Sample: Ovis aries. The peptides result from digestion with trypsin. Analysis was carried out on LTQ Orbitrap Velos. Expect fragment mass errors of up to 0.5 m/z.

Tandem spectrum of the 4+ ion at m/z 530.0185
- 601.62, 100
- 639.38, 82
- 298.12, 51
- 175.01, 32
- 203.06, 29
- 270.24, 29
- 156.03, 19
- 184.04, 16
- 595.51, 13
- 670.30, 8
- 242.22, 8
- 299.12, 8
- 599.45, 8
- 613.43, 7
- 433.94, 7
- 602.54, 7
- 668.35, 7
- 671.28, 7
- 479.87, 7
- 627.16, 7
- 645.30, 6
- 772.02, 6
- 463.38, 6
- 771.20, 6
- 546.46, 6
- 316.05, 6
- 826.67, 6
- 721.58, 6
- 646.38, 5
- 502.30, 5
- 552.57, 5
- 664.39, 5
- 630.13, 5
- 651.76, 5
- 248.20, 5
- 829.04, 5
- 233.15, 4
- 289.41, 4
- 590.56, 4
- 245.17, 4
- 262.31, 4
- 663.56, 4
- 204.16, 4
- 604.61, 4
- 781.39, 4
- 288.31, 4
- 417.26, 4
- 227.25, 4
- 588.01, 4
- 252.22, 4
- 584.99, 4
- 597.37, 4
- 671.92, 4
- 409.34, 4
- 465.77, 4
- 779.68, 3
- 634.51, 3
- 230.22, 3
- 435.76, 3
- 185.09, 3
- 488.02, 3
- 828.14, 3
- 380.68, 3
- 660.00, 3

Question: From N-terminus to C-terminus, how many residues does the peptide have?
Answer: 18 residues.

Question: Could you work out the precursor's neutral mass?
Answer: 2116.045 Da, found by subtracting 1.00728 from the m/z and multiplying the difference by 4.

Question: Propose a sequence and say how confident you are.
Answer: DSLFNYQKTNKDSNTLTK
Reliability: almost certain

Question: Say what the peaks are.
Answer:
m/z 601.62: y15^3
m/z 639.38: y16^3
m/z 298.12: b3-H2O
m/z 175.01: a2
m/z 203.06: b2
m/z 595.51: y15-H2O^3
m/z 670.30: b11^2
m/z 316.05: b3
m/z 248.20: y2

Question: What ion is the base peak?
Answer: What appears at m/z 601.62 is y15^3, namely the last 15 residues (FNYQKTNKDSNTLTK), charge 3+.